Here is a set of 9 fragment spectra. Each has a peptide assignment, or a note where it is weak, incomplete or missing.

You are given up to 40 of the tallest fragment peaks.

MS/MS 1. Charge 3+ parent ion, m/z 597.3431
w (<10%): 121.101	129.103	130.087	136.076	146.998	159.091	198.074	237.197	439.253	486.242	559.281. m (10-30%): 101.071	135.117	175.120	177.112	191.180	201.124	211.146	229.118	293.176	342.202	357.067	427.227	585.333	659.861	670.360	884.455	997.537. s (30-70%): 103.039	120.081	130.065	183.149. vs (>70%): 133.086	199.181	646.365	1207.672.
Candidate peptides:
#1 LIDLQPIIDVLASHSR (90%)
Precursor error: -1.3 ppm
Cleavages seen: 7 of 15
Source protein: Pumillio RNA binding protein, putative (TB927.1.2600, Q4GYW2)
Taxon: Trypanosoma brucei
Peak assignments: 175.12 is y1, 486.24 is y4, 670.36 is y6, 884.46 is y8, 997.54 is y9, 1207.67 is y11, 342.20 is b3, 659.86 is y12-NH3²⁺, 199.18 is a2, 439.25 is internal PIID, 101.07 is imm(Q)

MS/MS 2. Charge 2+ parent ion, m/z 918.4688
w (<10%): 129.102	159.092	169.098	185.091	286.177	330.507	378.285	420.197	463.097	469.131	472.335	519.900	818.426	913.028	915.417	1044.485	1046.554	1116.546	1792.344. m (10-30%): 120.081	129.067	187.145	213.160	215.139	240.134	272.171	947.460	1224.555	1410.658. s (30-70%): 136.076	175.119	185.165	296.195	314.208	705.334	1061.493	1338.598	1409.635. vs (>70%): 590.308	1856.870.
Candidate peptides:
#1 LVTIANYNEIDGLNMR (99%)
Precursor error: -0.9 ppm
Cleavages seen: 12 of 15
Source protein: Cytoplasmic dynein 2 heavy chain 1 (Tb11.02.0030, Q386R7)
Taxon: Trypanosoma brucei
Peak assignments: 175.12 is y1, 420.20 is y3, 590.31 is y5, 705.33 is y6, 818.43 is y7, 947.46 is y8, 1061.49 is y9, 1224.56 is y10, 1338.60 is y11, 1409.64 is y12, 213.16 is b2, 314.21 is b3, 1044.49 is y9-NH3, 296.20 is b3-H2O, 185.17 is a2, 187.15 is internal TI-CO, 215.14 is internal TI, 286.18 is internal TIA, 136.08 is imm(Y)

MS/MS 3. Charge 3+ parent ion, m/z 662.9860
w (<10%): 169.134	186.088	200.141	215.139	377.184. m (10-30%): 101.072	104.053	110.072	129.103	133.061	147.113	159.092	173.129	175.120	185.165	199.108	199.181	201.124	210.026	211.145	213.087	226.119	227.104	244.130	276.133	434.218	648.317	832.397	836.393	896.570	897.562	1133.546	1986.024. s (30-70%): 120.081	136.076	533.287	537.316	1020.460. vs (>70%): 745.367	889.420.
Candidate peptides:
#1 GSVAYTFQIMGSPDVMQR (99%)
Precursor error: +1.1 ppm
Cleavages seen: 10 of 17
Source protein: Present in the outer mitochondrial membrane proteome 10 (Tb11.01.4740, Q382L8)
Taxon: Trypanosoma brucei
Peak assignments: 175.12 is y1, 434.22 is y3, 533.29 is y4, 648.32 is y5, 745.37 is y6, 832.40 is y7, 889.42 is y8, 1020.46 is y9, 1133.55 is y10, 244.13 is b3, 226.12 is b3-H2O, 836.39 is b8-H2O, 213.09 is internal PD, 276.13 is internal FQ, 377.18 is internal TFQ, 101.07 is imm(Q), 104.05 is imm(M), 120.08 is imm(F), 136.08 is imm(Y)

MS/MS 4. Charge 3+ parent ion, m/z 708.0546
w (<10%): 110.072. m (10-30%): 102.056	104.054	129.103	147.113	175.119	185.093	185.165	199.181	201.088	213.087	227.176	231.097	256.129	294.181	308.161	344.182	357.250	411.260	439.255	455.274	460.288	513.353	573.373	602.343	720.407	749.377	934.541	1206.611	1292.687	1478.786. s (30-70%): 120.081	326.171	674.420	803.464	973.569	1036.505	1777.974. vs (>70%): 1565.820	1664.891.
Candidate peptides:
#1 AEALLHGTNELGLETLSVVR (90%)
Precursor error: -0.5 ppm
Cleavages seen: 9 of 19
Source protein: Vesicle transport v-SNARE N-terminal domain-containing protein (Tb08.28L1.630, Q57YW6)
Taxon: Trypanosoma brucei
Peak assignments: 175.12 is y1, 460.29 is y4, 573.37 is y5, 674.42 is y6, 803.46 is y7, 973.57 is y9, 201.09 is b2, 1036.51 is b10, 1206.61 is b12, 102.06 is imm(E), 110.07 is imm(H)
Further peaks fit a co-eluting peptide: ETIIVSSVDDKTLAQNIFK/3 at m/z 707.72, with 147.11 is y1, 231.10 is b2, 294.18 is y2, 344.18 is b3, 720.41 is y6, 934.54 is y8, 1292.69 is y11, 1478.79 is y13, 1565.82 is y14, 1664.89 is y15, 1777.97 is y16

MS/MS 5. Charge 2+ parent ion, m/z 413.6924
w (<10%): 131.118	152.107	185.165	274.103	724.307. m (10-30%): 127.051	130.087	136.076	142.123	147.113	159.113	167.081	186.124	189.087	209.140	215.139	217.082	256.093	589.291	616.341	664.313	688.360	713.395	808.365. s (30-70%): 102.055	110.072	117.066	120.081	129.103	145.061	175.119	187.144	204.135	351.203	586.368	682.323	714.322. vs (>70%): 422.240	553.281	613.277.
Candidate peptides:
#1 GSEMAFGK (99%)
Precursor error: +1.4 ppm
Cleavages seen: 6 of 7
Source protein: Peptidase M20/M25/M40, putative (Tb06.28F21.350, Q581E8)
Taxon: Trypanosoma brucei
Peak assignments: 147.11 is y1, 204.14 is y2, 351.20 is y3, 422.24 is y4, 553.28 is y5, 682.32 is y6, 145.06 is b2, 274.10 is b3, 129.10 is y1-H2O, 130.09 is y1-NH3, 186.12 is y2-H2O, 664.31 is y6-H2O, 127.05 is b2-H2O, 256.09 is b3-H2O, 117.07 is a2, 189.09 is internal SE-CO, 217.08 is internal SE, 102.06 is imm(E), 120.08 is imm(F)

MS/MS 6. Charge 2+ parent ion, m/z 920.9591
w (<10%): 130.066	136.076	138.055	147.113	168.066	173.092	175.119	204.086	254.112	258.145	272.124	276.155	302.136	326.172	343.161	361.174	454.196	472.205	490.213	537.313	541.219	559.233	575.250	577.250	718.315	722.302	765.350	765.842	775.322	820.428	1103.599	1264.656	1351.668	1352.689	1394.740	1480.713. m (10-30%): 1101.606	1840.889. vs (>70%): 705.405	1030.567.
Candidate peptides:
#1 STTAESYAPIDPAAYKR (99%)
Precursor error: +1.8 ppm
Cleavages seen: 9 of 16
Peak assignments: 175.12 is y1, 537.31 is y4, 705.41 is y6, 820.43 is y7, 1030.57 is y9, 1101.61 is y10, 1264.66 is y11, 361.17 is b4, 490.21 is b5, 577.25 is b6, 272.12 is b3-H2O, 343.16 is b4-H2O, 472.21 is b5-H2O, 559.23 is b6-H2O, 722.30 is b7-H2O, 173.09 is internal TA, 302.14 is internal TAE, 326.17 is internal PID, 136.08 is imm(Y)

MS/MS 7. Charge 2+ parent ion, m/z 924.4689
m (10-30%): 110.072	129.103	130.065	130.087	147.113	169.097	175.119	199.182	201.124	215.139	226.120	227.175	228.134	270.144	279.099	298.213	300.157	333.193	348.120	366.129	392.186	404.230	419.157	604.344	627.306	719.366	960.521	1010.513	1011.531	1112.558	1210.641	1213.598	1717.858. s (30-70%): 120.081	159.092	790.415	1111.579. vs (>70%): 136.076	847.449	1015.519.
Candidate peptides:
#1 AAFGYQVSSSLFTGGLSR (60%)
#2 none of these (40%)
Peak assignments: 175.12 is y1, 1111.58 is y11, 1210.64 is y12, 228.13 is internal GGL, 120.08 is imm(F), 136.08 is imm(Y)

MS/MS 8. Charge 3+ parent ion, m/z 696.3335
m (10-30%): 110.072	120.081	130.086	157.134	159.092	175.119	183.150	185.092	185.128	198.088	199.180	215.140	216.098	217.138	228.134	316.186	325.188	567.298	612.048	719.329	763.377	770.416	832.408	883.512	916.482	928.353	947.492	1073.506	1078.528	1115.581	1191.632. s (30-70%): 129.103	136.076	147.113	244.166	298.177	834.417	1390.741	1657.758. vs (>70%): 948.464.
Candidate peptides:
#1 GSALTPINMESGNFDSKYR (60%)
#2 none of these (40%)
Peak assignments: 175.12 is y1, 1073.51 is y9, 1657.76 is y14, 216.10 is b3, 198.09 is b3-H2O, 325.19 is internal PIN, 120.08 is imm(F), 136.08 is imm(Y)

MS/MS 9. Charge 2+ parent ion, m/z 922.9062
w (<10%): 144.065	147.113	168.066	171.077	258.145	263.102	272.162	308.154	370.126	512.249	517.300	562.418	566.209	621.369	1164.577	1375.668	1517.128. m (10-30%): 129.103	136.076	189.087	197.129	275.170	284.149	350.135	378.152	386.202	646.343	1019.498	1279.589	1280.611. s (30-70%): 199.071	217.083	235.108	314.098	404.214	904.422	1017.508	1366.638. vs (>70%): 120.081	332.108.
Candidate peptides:
#1 DTDFSDFLEEELEQK (99%)
Precursor error: -1.1 ppm
Cleavages seen: 12 of 14
Source protein: Nucleolar RNA binding protein, putative (Tb09.160.3820, Q38F23)
Taxon: Trypanosoma brucei
Peak assignments: 147.11 is y1, 275.17 is y2, 404.21 is y3, 517.30 is y4, 646.34 is y5, 904.42 is y7, 1017.51 is y8, 1164.58 is y9, 1366.64 is y11, 217.08 is b2, 332.11 is b3, 566.21 is b5, 129.10 is y1-H2O, 258.15 is y2-NH3, 386.20 is y3-H2O, 199.07 is b2-H2O, 314.10 is b3-H2O, 189.09 is a2, 235.11 is internal FS, 263.10 is internal DF, 350.14 is internal DFS, 120.08 is imm(F)

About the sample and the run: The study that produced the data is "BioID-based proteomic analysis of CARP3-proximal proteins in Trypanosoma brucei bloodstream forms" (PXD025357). Source organism: Trypanosoma brucei. The protease here was trypsin. Note that the instrument was Q Exactive. Charge deconvolution was applied to those fragments whose charge was readable.